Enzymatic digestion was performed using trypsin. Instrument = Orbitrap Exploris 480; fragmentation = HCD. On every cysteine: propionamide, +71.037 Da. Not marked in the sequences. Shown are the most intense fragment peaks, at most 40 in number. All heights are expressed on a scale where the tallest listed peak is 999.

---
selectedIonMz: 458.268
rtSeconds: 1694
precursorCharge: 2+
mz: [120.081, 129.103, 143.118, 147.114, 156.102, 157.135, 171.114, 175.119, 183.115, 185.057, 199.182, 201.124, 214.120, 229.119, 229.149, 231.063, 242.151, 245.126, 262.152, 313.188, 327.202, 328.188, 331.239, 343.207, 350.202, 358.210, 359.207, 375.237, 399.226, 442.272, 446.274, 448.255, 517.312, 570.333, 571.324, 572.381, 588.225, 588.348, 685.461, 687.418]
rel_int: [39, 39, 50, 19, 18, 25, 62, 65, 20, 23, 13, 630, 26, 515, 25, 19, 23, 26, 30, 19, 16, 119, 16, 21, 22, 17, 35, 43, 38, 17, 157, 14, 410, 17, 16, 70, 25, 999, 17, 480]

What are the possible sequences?
DLVAAALSR (prob. 0.99)

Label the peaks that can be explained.
143.118 is internal VA-CO; 171.114 is internal VA; 175.119 is y1; 201.124 is a2; 214.120 is internal AAA; 229.119 is b2; 242.151 is internal VAA; 245.126 is y2-NH3; 262.152 is y2; 313.188 is internal VAAA; 327.202 is internal AAAL; 328.188 is b3; 358.210 is y3-NH3; 375.237 is y3; 399.226 is b4; 446.274 is y4; 517.312 is y5; 570.333 is y6-H2O; 571.324 is y6-NH3; 588.348 is y6; 687.418 is y7

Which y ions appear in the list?
y1, y2, y3, y4, y5, y6 and y7.

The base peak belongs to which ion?
The ion observed at m/z 588.348 is y6. It represents the last 6 residues (AAALSR), charge 1+.

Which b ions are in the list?
b2, b3 and b4.

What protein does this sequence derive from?
UDP-N-acetylmuramoyl-tripeptide--D-alanyl-D-alanine ligase (murF, A0A1M6CD42, Desulfofundulus thermosubterraneus), residues 121 to 129.